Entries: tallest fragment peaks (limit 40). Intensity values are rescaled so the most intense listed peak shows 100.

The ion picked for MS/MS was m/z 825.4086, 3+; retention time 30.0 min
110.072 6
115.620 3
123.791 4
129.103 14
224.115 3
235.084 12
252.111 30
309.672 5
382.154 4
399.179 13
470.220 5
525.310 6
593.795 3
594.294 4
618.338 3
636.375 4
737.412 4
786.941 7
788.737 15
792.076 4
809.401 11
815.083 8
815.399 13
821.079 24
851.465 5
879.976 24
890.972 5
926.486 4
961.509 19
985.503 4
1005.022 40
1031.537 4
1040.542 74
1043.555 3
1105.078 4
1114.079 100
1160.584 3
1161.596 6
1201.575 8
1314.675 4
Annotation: none
Peptide candidates: unassigned

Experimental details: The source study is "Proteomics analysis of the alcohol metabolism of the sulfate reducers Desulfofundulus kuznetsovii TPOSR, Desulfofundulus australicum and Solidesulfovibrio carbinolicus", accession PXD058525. Label-free proteomics of sulfate-reducing bacteria grown on different alcohols as electron donors, with lactate as a non-alcohol control, to identify the alcohol dehydrogenases and aldehyde oxidoreductases used. Desulfofundulus kuznetsovii TPOSR was grown on methanol, ethanol, propanediols, butanol, pentanol and heptanol, with and without cobalt and vitamin B12. Desulfofundulus australicum and Solidesulfovibrio carbinolicus were grown on methanol, ethanol and lactate, in biological triplicates. Sample details: material: cells; genotype: wild type; treatment: electron donor: ethanol; dose: 20 mM; medium: sulfate basal medium with cobalt and vitamin B12; time: mid-exponential phase. The proteins were cleaved with trypsin. The measurements used Orbitrap Exploris 480 as the mass spectrometer and HCD for fragmentation.